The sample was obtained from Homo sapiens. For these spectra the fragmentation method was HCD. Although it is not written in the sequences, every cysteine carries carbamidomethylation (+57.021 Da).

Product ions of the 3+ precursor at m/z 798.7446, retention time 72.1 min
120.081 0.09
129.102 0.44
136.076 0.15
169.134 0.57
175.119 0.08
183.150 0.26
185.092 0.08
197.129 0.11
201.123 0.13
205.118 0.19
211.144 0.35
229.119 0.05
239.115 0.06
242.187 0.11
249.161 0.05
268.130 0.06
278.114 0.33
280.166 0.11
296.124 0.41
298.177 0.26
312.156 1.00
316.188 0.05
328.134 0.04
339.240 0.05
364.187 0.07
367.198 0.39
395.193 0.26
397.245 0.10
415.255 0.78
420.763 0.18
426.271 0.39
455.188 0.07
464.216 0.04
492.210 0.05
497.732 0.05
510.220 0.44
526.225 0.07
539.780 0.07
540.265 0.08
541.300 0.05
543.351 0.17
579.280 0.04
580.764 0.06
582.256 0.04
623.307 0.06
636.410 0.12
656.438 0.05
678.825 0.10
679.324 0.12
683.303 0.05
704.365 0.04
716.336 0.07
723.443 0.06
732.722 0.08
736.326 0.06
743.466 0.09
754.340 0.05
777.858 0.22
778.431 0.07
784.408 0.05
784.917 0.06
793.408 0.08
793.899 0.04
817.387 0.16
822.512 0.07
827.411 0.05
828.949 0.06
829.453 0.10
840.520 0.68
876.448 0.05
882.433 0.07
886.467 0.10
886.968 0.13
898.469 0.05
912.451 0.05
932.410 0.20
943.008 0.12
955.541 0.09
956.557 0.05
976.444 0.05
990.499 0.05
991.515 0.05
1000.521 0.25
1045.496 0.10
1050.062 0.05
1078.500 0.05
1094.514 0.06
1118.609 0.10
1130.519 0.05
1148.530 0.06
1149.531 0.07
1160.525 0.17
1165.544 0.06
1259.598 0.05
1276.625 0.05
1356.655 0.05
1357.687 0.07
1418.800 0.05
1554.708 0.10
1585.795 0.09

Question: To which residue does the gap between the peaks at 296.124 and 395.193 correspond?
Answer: Spacing 99.069 -> valine (V), residue mass 99.068.

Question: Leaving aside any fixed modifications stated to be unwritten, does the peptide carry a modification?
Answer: Yes, it is modified: cyclisation to pyroglutamate on the N-terminus.

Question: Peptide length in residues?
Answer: The peptide is 22 residues long.

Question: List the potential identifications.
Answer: [-17.0265]-QSPVDIDTHTAKYDPSLKPLSV - 99%

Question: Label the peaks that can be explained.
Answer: 205.118 [y2]; 415.255 [y4]; 543.351 [y5]; 656.438 [y6]; 743.466 [y7]; 840.520 [y8]; 420.763 [y8^2]; 955.541 [y9]; 1118.609 [y10]; 1418.800 [y13]; 778.431 [y14^2]; 828.949 [y15^2]; 886.467 [y16^2]; 943.008 [y17^2]; 1000.521 [y18^2]; 1050.062 [y19^2]; 732.722 [y20^3]; 296.124 [b3]; 395.193 [b4]; 510.220 [b5]; 623.307 [b6]; 976.444 [b9]; 1148.530 [b11]; 1276.625 [b12]; 1554.708 [b14]; 777.858 [b14^2]; 990.499 [b18^2]; 397.245 [y4-H2O]; 822.512 [y8-H2O]; 991.515 [y18-H2O^2]; 278.114 [b3-H2O]; 492.210 [b5-H2O]; 1130.519 [b11-H2O]; 1259.598 [b12-NH3]; 817.387 [b15-H2O^2]; 268.130 [a3]; 367.198 [a4]; 169.134 [PV-CO internal]; 183.150 [PL-CO internal]; 185.092 [SP internal]; 197.129 [PV internal]; 201.123 [SL internal]; 211.144 [PL internal]; 229.119 [DI internal]; 239.115 [TH internal]; 242.187 [LK internal]; 280.166 [PSL-H2O internal]; 298.177 [PSL internal]; 312.156 [PVD internal]; 339.240 [LKP internal]; 426.271 [PSLK internal]; 455.188 [DTHT internal]; 540.265 [PVDID internal]; 636.410 [PSLKPL internal]; 136.076 [imm. Y]; 829.453 [y15^2 M+1]; 886.968 [y16^2 M+1]; 1149.531 [b11 M+1]